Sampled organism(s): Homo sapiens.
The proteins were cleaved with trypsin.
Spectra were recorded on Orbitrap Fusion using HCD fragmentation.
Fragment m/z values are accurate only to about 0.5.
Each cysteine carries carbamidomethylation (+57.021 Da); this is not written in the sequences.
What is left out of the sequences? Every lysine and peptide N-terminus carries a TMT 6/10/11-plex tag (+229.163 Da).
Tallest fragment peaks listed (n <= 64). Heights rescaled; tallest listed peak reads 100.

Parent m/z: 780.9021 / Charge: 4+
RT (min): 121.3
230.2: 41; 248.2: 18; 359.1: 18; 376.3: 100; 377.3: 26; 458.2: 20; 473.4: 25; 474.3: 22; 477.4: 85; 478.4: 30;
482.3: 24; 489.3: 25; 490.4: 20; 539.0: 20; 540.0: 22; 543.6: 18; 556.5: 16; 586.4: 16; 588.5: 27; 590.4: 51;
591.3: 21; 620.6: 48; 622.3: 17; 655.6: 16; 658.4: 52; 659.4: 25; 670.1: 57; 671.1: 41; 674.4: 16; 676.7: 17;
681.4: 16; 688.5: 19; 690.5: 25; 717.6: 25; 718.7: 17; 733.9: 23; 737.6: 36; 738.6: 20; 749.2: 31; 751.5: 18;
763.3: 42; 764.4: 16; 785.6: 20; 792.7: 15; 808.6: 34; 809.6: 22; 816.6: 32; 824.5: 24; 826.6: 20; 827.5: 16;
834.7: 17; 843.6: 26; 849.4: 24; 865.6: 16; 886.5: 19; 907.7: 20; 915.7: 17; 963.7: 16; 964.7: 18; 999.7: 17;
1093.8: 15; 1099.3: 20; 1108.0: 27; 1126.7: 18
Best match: ALEDPAHFEVWCQNTGEVAFLTK
Confidence in the match: 99%
Modifications: only the fixed ones; Share of listed intensity explained: 43%; Cleavages seen: 13 of 22; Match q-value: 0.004; Protein match: Probable proline--tRNA ligase, mitochondrial (PARS2, Q7L3T8); Protein positions: 440-462; Protein's organism: Homo sapiens; Precursor neutral mass: 3119.579 Da; Order not shown by the fragments: A1-D4, P5-A6, F8-E9, C12-T15, G16-E17
Ion assignments:
376.3 y(1)
477.4 y(2)
670.1 b(10)++
658.4 b(4)
590.4 y(3)
620.6 b(9)++
763.3 b(11)++
737.6 y(4)
808.6 y(5)
478.4 y(2) isotope
377.3 y(1) isotope
659.4 b(4) isotope
482.3 b(7)++
809.6 y(5) isotope
591.3 y(3) isotope
826.6 b(6)
738.6 y(4) isotope
907.7 y(6)
1093.8 y(8)